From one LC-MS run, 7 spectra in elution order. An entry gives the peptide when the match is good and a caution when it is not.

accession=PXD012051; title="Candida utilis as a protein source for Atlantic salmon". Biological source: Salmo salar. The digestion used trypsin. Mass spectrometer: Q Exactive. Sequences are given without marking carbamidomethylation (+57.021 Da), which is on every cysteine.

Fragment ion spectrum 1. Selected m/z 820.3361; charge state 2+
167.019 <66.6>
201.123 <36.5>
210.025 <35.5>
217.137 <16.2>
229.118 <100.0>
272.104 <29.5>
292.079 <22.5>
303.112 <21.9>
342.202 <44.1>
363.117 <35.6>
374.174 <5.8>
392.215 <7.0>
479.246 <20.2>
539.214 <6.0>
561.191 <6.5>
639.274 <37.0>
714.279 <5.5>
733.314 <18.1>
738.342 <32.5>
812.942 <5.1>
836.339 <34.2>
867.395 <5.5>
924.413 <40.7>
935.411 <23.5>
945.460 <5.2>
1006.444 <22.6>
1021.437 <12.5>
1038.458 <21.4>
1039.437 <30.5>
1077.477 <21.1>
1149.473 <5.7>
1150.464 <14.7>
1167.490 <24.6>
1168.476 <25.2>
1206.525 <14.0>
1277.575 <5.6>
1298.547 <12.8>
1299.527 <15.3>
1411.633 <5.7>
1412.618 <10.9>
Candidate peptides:
1. MCAAEAAVSD[-18.0106]DNFEK | 0.35
2. MCAAEAAVSDD[-18.0106]NFEK | 0.35
3. MCAAEAAVSDDNFE[-18.0106]K | 0.10
4. MCAAEAAVS[-18.0106]DDNFEK | 0.05
These differ only in where the modification sits.
Protein match: Albumin 2 (alb2, Q03156); Organism: Salmo salar
Interpreted peaks under the best match:
y7: 836.339
y8: 935.411
y9: 1006.444
y10: 1077.477
y11: 1206.525
y12: 1277.575
y12^2: 639.274
b2: 292.079
b3: 363.117
int. CAA: 303.112

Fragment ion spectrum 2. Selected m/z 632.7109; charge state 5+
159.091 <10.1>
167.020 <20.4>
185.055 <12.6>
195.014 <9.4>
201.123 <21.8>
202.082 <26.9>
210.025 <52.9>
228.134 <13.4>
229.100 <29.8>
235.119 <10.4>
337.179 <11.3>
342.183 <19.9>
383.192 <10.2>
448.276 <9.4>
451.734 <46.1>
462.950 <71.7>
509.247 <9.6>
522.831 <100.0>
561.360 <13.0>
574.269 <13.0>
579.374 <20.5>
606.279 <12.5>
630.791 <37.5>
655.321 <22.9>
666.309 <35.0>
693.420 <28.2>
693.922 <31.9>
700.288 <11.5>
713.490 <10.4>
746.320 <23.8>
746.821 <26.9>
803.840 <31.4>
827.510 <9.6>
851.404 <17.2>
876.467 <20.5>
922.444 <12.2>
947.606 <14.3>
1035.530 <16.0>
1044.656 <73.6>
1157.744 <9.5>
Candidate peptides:
1. DIKEWKPAVDLAAIDCANEDNRPICSR picked at isotope +3 | 0.60
Interpreted peaks:
y7^2: 451.734
y8^2: 509.247
y10^2: 630.791
y11^2: 666.309
y12^2: 746.320
y13^2: 803.840
b4-NH3^2: 235.119
a2: 201.123
int. PAVD: 383.192
imm. W: 159.091
y12^2 iso1: 746.821

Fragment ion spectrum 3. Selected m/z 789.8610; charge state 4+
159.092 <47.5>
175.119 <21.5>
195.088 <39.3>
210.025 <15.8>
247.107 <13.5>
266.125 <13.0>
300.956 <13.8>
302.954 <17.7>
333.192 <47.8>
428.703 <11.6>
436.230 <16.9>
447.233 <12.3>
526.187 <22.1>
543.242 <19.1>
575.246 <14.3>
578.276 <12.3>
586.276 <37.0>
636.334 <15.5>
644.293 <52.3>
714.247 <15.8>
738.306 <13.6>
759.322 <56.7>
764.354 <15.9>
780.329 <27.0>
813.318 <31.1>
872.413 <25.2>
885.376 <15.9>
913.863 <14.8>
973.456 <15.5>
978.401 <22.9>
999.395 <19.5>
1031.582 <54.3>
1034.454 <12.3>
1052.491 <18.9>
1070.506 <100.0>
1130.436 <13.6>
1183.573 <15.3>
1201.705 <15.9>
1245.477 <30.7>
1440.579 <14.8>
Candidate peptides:
1. QYGKDYFCCWQGLHQIPTLDTCAHR picked at isotope +2 | 0.85
PTMs: only the fixed ones; Chemical formula: C138H200N40O40S3; Calculated monoisotopic mass: 3153.4008 Da; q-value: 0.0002; Protein match: Complement C5 isoform X1 (c5, A0A1S3PRG9); Organism: Salmo salar
Interpreted peaks:
y1: 175.119
y4: 543.242
y5: 644.293
y6: 759.322
y7: 872.413
y8: 973.456
y9: 1070.506
y10: 1183.573
y9-H2O: 1052.491
b5-NH3: 575.246
b6-NH3: 738.306
b7-NH3: 885.376
b14-NH3^2: 913.863
b16-NH3^2: 1034.454
int. HQ: 266.125
int. QGLH: 436.230
imm. W: 159.092

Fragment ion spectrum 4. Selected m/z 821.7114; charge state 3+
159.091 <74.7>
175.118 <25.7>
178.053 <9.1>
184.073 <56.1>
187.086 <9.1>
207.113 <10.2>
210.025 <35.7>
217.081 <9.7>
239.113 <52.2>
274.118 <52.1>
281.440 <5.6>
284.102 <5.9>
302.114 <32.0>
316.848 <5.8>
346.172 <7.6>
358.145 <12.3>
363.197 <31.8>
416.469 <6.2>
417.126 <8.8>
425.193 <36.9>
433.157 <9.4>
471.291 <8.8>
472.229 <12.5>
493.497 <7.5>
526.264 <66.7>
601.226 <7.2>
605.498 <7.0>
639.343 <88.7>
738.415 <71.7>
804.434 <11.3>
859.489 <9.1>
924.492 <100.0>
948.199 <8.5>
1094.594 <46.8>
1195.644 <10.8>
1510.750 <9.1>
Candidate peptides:
1. DWTDTDFAADETGLWVIYSTR picked at isotope +1 | 0.99
PTMs: none; Chemical formula: C111H156N26O38; Calculated monoisotopic mass: 2461.1074 Da; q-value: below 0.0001; Protein match: Olfactomedin-4 (si:ch211-194m7.8, A0A1S3KM81); Organism: Salmo salar
Interpreted peaks:
y1: 175.118
y3: 363.197
y4: 526.264
y5: 639.343
y6: 738.415
y7: 924.492
y9: 1094.594
y10: 1195.644
y13: 1510.750
b2: 302.114
y3-NH3: 346.172
b2-H2O: 284.102
b5-H2O: 601.226
a2: 274.118
int. TD: 217.081
int. TDTD: 433.157
imm. W: 159.091

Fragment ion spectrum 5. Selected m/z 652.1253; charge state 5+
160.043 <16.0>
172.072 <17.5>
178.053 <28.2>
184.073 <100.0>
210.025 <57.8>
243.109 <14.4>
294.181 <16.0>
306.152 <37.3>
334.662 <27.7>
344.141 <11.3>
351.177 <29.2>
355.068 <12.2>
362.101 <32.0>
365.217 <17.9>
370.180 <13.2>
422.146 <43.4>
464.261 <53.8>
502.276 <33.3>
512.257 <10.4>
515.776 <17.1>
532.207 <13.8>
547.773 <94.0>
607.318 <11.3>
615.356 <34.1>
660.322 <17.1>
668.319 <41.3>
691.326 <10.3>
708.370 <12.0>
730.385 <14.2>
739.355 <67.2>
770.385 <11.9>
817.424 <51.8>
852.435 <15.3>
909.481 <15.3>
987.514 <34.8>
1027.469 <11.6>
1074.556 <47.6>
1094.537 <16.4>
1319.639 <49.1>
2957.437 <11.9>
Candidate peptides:
1. HGGVIM[+15.9949]GAIGNAVGLMDDLVGGMSGLSDLHAFK picked at isotope +1 | 0.99
PTMs: oxidation on M6; Chemical formula: C140H227N39O44S3; Calculated monoisotopic mass: 3254.5886 Da; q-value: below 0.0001; Protein match: Hemoglobin subunit alpha (hba, P11251); Organism: Salmo salar
Interpreted peaks:
y2: 294.181
y3: 365.217
y4: 502.276
y5: 615.356
y6: 730.385
y7: 817.424
y9: 987.514
y10: 1074.556
y13: 1319.639
y13^2: 660.322
b4: 351.177
b5: 464.261
b6^2: 306.152
b7: 668.319
b7^2: 334.662
b8: 739.355
b8^2: 370.180
b9: 852.435
b11^2: 512.257
b12: 1094.537
b12^2: 547.773
int. GN: 172.072
int. GNA: 243.109
int. MDD: 362.101

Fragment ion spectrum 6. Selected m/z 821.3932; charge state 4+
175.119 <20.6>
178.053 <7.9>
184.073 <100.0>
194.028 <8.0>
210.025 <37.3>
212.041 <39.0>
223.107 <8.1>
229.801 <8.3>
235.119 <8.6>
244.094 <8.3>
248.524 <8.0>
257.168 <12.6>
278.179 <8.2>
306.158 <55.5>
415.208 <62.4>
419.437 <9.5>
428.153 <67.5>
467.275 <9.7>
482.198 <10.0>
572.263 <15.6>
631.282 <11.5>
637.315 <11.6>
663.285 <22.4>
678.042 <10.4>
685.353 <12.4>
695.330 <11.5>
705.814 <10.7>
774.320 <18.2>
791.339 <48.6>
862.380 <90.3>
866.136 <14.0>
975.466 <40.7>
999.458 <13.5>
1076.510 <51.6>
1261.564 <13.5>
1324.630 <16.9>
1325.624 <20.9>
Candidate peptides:
1. AAVSDQLDNTYTMALLSYTFTLAQNQDMR picked at isotope +1 | 0.90
PTMs: none; Chemical formula: C141H221N37O49S2; Calculated monoisotopic mass: 3280.5380 Da; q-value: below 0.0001; Protein match: Alpha-2-macroglobulin isoform X1 (LOC106612540, A0ABM3FAX4); Organism: Salmo salar
Interpreted peaks:
y1: 175.119
y2: 306.158
y5: 663.285
y6: 791.339
y7: 862.380
y8: 975.466
y9: 1076.510
y11: 1324.630
b6: 572.263
b7: 685.353
y6-NH3: 774.320
b12-H2O: 1261.564
int. DQ: 244.094
y11 iso1: 1325.624

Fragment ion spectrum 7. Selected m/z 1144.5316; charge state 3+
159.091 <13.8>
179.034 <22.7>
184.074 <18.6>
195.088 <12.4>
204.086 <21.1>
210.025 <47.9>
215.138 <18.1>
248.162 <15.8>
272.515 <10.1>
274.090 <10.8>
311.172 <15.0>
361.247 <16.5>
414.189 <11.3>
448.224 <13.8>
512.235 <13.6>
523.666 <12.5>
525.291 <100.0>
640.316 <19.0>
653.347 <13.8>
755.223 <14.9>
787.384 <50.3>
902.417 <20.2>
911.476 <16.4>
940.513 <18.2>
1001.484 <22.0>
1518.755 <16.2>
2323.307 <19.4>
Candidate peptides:
1. QTVEAMQTILDDLTMDDYFSIVDFN[+0.9840]HNVR | 0.55
Interpreted peaks:
y4: 525.291
y5: 640.316
y6: 787.384
y7: 902.417
y8: 1001.484
b3-H2O: 311.172
b5-NH3: 512.235
int. TI: 215.138